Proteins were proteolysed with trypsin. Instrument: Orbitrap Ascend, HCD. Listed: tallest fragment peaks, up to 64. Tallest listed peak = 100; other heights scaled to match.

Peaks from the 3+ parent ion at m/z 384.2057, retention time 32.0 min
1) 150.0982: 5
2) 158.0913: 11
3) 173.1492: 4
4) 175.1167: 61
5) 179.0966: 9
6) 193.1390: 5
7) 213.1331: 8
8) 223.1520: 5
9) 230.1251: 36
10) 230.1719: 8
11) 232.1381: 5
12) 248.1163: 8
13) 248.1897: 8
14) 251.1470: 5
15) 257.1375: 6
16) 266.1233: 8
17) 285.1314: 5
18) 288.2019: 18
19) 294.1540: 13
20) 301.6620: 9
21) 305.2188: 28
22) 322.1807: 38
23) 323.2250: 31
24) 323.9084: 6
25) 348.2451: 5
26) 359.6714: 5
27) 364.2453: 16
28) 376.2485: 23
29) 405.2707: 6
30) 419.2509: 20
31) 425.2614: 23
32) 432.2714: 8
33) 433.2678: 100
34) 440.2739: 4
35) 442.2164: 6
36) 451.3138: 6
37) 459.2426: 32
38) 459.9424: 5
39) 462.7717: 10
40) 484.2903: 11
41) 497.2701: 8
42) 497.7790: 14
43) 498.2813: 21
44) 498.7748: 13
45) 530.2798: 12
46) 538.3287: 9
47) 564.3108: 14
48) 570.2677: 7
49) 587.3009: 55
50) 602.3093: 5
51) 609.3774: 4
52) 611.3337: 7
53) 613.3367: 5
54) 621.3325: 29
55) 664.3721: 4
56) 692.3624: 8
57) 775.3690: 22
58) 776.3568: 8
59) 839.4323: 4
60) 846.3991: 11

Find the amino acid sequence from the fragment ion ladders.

Precursor record: m/z 384.2057 | charge 3+ | neutral mass 1149.595 Da.

y ladder, read from the C-terminal end, beginning with water plus a proton (19.018):
y1 175.1167: +156.0989 = R
y2 322.1807: +147.0640 = F
y3 459.2426: +137.0619 = H
y4 530.2798: +71.0372 = A
y5 587.3009: +57.0211 = G
y7 775.3690: +188.0681 = a gap consistent with G + M, or S + T
Intact peptide (MH+) less the final y ion: 375.23 = A with the terminal +304.21

Reading from the N-terminal end, the b series starts at a proton (1.007):
b1 376.2485: +375.2412 = A with the terminal +304.21
b2 433.2678: +57.0193 = G
b3 564.3108: +131.0430 = M
b4 621.3325: +57.0217 = G
b5 692.3624: +71.0299 = A
(MH+ - H2O) less the final b ion: 440.23 = a gap of unknown composition

We match the spectrum to [TMTpro]-AGMGAHFR, calculated mass 1149.604 Da.

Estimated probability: 99%
Annotated peaks: 158.0913 (y1-NH3), 175.1167 (y1), 230.1251 (y3^2), 257.1375 (internal HF-CO), 266.1233 (internal GAH), 285.1314 (internal HF), 294.1540 (y5^2), 322.1807 (y2), 359.6714 (y6^2), 376.2485 (b1), 405.2707 (a2), 433.2678 (b2), 442.2164 (y3-NH3), 459.2426 (y3), 530.2798 (y4), 564.3108 (b3), 570.2677 (y5-NH3), 587.3009 (y5), 621.3325 (b4), 664.3721 (a5), 692.3624 (b5), 775.3690 (y7)